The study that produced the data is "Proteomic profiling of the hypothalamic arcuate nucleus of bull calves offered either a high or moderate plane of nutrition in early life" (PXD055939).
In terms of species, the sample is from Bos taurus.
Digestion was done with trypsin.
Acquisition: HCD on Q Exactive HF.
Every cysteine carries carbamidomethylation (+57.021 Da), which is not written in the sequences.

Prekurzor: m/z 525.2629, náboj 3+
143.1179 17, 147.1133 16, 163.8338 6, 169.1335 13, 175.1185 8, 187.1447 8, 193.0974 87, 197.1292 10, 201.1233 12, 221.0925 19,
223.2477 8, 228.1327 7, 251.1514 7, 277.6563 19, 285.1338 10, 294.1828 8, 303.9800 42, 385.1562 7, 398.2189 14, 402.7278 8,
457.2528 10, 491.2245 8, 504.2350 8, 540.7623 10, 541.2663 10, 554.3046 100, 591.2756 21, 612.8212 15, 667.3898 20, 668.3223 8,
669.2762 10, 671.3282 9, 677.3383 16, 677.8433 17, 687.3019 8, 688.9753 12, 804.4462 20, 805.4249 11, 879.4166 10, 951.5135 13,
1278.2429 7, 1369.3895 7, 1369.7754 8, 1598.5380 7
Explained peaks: {"175.1185": "y1", "193.0974": "a2", "221.0925": "b2", "251.1514": "internal HL", "277.6563": "y6^2", "285.1338": "internal FH", "398.2189": "internal LFH", "402.7278": "y8^2", "457.2528": "y5", "554.3046": "y6", "612.8212": "y11^2", "667.3898": "y7", "677.3383": "y12^2", "677.8433": "y12^2+i", "804.4462": "y8", "951.5135": "y9"}
Best candidate: GYECLFHLPGGPAR (90%)
Modified residues: only the fixed ones
Formula: C71H104N20O19S
Monoisotopic mass: 1572.7507 Da
Precursor error: +10.2 ppm
Explained intensity: 56%
Backbone bonds with an ion: 8 of 13
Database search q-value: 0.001
Organism: Bos taurus
Precursor neutral mass: 1572.767 Da
Order taken from the database: G1-Y2, C4-L5, G10-A13